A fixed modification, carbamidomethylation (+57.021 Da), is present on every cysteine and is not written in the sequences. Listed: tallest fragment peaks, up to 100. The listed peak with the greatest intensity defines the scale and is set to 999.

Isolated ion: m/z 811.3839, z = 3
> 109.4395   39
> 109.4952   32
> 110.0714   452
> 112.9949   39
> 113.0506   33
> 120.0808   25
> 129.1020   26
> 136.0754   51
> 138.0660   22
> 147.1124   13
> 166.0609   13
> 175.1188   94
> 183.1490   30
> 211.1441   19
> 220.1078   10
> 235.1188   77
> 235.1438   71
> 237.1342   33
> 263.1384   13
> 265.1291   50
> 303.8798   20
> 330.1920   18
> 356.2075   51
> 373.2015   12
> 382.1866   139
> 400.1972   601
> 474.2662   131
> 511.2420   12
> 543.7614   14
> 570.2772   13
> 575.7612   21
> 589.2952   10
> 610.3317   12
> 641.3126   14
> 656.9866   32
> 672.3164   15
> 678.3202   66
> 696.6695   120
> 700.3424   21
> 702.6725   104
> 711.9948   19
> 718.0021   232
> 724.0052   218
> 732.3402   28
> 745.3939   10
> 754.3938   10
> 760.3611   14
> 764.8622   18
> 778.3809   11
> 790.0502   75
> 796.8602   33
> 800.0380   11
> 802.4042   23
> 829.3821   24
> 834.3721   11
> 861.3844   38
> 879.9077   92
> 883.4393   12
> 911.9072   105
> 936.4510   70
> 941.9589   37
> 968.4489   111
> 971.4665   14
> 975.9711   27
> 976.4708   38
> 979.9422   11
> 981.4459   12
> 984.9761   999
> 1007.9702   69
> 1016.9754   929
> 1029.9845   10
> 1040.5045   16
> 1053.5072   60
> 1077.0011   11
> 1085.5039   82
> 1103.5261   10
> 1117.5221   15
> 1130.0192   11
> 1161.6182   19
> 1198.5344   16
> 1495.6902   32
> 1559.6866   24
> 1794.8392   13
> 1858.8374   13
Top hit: YVHPLTEEAIEEM[Oxidation]ERDGLER (99%)
Calculated mass: 2431.1326 Da
Precursor mass error: -1.1 ppm
Backbone bonds with an ion: 14 of 19
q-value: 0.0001
Annotated peaks: 110.0714 = H immonium | 136.0754 = Y immonium | 175.1188 = y1 | 183.1490 = internal-PL-CO | 211.1441 = internal-PL | 235.1188 = internal-HP | 235.1438 = a2 | 237.1342 = internal-VH | 263.1384 = b2 | 373.2015 = y6^2+ | 382.1866 = b3-H2O | 400.1972 = b3 | 474.2662 = y4 | 511.2420 = y8^2+ | 543.7614 = y9-CH4SO^2+ | 570.2772 = internal-PLTEE | 575.7612 = y9^2+ | 589.2952 = y5 | 610.3317 = b5 | 641.3126 = internal-PLTEEA | 678.3202 = y17^3+ | 700.3424 = y12-CH4SO^2+ | 724.0052 = y18^3+ | 732.3402 = y12^2+ | 745.3939 = y6 | 764.8622 = y13-CH4SO^2+ | 790.0502 = p-CH4SO^3+ | 796.8602 = y13^2+ | 829.3821 = y14-CH4SO^2+ | 861.3844 = y14^2+ | 879.9077 = y15-CH4SO^2+ | 911.9072 = y15^2+ | 936.4510 = y16-CH4SO^2+ | 968.4489 = y16^2+ | 979.9422 = b16^2+ | 984.9761 = y17-CH4SO^2+ | 1007.9702 = y17-H2O^2+ | 1016.9754 = y17^2+ | 1040.5045 = b9 | 1053.5072 = y18-CH4SO^2+ | 1077.0011 = y18-NH3^2+ | 1085.5039 = y18^2+

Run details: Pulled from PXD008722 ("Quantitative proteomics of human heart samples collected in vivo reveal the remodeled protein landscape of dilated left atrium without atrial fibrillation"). The material is from Homo sapiens. The sample: material: right atrium biopsy; clinical group: mitral valve regurgitation; fraction: 9. The proteins were cleaved with trypsin. Instrument: Q Exactive; fragmentation: HCD.